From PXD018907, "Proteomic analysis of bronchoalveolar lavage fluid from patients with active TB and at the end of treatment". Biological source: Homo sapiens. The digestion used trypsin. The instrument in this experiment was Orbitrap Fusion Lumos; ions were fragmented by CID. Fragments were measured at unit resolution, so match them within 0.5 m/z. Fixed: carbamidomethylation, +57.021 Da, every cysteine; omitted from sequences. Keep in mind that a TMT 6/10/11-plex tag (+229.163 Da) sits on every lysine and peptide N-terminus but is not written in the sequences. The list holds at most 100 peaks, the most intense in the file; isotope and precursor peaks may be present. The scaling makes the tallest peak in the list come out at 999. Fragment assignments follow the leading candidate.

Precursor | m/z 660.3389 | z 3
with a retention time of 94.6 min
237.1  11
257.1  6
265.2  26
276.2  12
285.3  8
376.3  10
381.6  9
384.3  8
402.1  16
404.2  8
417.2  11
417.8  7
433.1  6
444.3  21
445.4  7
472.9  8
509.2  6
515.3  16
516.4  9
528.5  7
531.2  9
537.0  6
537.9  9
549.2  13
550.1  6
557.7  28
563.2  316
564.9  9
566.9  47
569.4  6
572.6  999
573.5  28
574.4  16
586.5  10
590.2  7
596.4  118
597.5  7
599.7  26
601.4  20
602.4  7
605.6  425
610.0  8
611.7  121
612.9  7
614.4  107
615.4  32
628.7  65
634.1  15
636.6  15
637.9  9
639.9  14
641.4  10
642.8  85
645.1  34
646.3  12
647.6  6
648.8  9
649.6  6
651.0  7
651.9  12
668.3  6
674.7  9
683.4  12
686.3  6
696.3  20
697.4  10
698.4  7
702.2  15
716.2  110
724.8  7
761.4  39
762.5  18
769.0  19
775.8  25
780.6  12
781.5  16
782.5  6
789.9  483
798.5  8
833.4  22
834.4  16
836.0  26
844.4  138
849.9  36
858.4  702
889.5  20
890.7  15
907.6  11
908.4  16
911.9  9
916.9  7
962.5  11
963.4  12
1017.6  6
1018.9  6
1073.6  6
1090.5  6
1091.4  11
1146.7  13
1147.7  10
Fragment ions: 265.2 -> y2 +VF | 696.3 -> y5 +FFH | 833.4 -> y6 +H | 444.3 -> b2 +VD | 614.4 -> b4 +AV | 761.4 -> b5 +F | 889.5 -> b6 +Q | 642.8 -> b9(2+) +QEH | 716.2 -> b10(2+) +F | 789.9 -> b11(2+) +F | 858.4 -> b12(2+) +H | 572.6 -> b12(3+) | 605.6 -> b13(3+) +V | 596.4 -> b4-18 | 445.4 -> b2+i | 597.5 -> b4-18+i | 615.4 -> b4+i | 697.4 -> y5+i | 762.5 -> b5+i
Best candidate: VDAVFQQEHFFHVF
Assignment confidence: 99%
PTMs: only the fixed ones
Calculated monoisotopic mass: 1977.9940 Da
Share of listed intensity explained: 67%
Cleavages seen: 10 of 13
Organism: Homo sapiens
Observed mass: 1977.995 Da
Order taken from the database: V1-D2, A3-V4, Q7-E8